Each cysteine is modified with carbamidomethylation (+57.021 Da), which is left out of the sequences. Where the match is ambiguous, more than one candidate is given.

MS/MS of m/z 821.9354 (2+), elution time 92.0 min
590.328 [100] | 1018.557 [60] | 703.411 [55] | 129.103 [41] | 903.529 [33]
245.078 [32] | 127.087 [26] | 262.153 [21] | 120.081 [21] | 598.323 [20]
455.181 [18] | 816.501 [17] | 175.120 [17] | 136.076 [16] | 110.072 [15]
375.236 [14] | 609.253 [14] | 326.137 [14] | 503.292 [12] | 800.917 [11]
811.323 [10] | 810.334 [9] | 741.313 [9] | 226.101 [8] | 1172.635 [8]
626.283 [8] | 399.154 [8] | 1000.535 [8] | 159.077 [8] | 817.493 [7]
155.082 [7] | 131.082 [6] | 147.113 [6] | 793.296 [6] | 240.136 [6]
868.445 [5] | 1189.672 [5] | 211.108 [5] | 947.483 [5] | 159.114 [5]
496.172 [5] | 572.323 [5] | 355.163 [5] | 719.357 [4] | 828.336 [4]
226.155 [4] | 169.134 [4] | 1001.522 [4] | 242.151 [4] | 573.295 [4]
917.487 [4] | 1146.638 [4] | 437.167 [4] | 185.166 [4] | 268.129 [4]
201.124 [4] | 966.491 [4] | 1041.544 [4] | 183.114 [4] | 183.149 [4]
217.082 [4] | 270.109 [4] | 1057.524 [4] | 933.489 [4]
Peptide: [Gln->pyro-Glu]-QIEEKESIISQLSR (prob. 99%)
Elemental formula: C70H119N19O26; Error: -0.7 ppm; Cleavages seen: 8 of 13; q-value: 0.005; Source protein: Myosin-3 (LOC110075072, A0ABM5FM89); Taxon: Pogona vitticeps; Precursor neutral mass: 1641.856 Da; Order not fixed by the main ion series: Q1-E6
Peak annotations: {"590.328": "y(5)", "703.411": "y(6)", "903.529": "y(8)", "262.153": "y(2)", "816.501": "y(7)", "175.120": "y(1)", "375.236": "y(3)", "503.292": "y(4)", "572.323": "y(5)-H2O", "573.295": "y(5)-NH3"}

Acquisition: The study covers Anolis carolinensis and Pogona vitticeps. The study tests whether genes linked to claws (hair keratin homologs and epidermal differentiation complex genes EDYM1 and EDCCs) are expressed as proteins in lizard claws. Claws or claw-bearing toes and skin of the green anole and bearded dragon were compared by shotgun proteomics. Conditions of this sample: material: back skin. The protease here was trypsin. Data were collected with HCD fragmentation on Orbitrap Exploris 480.